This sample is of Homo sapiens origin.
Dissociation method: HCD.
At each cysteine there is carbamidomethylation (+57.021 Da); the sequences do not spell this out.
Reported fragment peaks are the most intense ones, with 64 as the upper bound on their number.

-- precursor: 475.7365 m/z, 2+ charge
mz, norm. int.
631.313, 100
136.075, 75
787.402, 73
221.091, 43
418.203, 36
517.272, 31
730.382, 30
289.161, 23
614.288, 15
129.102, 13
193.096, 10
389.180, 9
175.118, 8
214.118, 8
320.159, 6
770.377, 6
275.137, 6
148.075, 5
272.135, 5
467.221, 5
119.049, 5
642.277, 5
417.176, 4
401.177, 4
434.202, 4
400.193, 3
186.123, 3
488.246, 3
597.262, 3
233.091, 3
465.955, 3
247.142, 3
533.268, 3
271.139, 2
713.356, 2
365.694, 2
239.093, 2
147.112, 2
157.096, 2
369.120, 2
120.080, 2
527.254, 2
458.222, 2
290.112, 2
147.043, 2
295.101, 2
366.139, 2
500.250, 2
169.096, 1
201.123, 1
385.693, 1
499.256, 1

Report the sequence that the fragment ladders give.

The precursor at m/z 475.7365, charge 2+, has a neutral mass of 949.458 Da.

The y series goes from the C-terminus, and its starting value is water plus a proton (19.018):
y1 175.118: +156.100 = R
y2 289.161: +114.043 = N
y3 418.203: +129.042 = E
y4 517.272: +99.069 = V
y5 631.313: +114.041 = N
y6 730.382: +99.069 = V
y7 787.402: +57.020 = G
Subtract the last y ion from the whole peptide (MH+): 163.06 = Y

b series, read from the N-terminus, starting from a proton (1.007):
b2 221.091: +220.084 = possibly G + Y (order not shown)
b3 320.159: +99.068 = V
b4 434.202: +114.043 = N
b5 533.268: +99.066 = V
End of the b ladder to MH+ - H2O: 399.19 = an open gap

Match = YGVNVENR, mass (calc.) = 949.462 Da.

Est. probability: 99%
Annotated peaks:
- 631.31: y5
- 136.08: imm. Y
- 787.40: y7
- 221.09: b2
- 418.20: y3
- 517.27: y4
- 730.38: y6
- 289.16: y2
- 614.29: y5-NH3
- 129.10: int GV-CO
- 193.10: a2
- 175.12: y1
- 214.12: int VN
- 320.16: b3
- 770.38: y7-NH3
- 272.14: y2-NH3
- 467.22: precursor-NH3(2+)
- 417.18: b4-NH3
- 401.18: y3-NH3
- 434.20: b4
- 400.19: y3-H2O
- 186.12: int VN-CO
- 533.27: b5
- 271.14: int GVN
- 713.36: y6-NH3
- 365.69: y6(2+)
- 157.10: int GV
- 385.69: y7-NH3(2+)
- 499.26: y4-H2O